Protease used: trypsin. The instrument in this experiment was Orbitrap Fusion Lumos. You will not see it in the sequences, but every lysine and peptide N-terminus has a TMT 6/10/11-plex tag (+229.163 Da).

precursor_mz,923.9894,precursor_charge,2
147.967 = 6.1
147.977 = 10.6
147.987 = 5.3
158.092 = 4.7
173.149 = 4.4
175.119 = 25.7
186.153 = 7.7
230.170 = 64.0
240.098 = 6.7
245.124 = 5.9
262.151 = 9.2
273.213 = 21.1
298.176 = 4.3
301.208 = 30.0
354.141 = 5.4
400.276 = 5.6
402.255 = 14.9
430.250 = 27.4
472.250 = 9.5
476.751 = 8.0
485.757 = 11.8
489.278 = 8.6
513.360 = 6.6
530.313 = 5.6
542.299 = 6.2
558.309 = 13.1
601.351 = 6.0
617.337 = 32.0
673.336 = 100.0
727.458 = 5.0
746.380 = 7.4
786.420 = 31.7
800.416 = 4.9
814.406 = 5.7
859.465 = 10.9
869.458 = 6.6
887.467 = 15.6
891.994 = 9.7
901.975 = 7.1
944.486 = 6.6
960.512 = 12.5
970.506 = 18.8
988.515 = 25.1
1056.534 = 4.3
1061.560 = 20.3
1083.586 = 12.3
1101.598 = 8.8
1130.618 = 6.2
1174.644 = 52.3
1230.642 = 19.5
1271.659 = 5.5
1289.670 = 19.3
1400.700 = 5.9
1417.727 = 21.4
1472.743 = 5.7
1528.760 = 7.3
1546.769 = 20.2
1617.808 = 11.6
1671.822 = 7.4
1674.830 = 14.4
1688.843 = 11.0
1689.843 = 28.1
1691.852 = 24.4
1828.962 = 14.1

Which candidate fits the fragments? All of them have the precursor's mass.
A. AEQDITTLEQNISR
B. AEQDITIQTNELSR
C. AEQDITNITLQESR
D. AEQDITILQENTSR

A, i.e. AEQDITTLEQNISR. Count of matched b and y ions: 22 for A, 15 for B, 14 for C and 14 for D.

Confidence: high, 99%
Peak assignments:
- 175.12: y1
- 262.15: y2
- 489.28: y4
- 617.34: y5
- 746.38: y6
- 859.47: y7
- 960.51: y8
- 1061.56: y9
- 1174.64: y10
- 1289.67: y11
- 1417.73: y12
- 1546.77: y13
- 301.21: b1
- 430.25: b2
- 558.31: b3
- 673.34: b4
- 786.42: b5
- 887.47: b6
- 988.52: b7
- 1101.60: b8
- 1230.64: b9
- 1472.74: b11
- 158.09: y1-17
- 245.12: y2-17
- 472.25: y4-17
- 1271.66: y11-18
- 1400.70: y12-17
- 1528.76: y13-18
- 869.46: b6-18
- 970.51: b7-18
- 1083.59: b8-18
- 273.21: a1
- 402.26: a2
- 530.31: a3
- 230.17: whole tag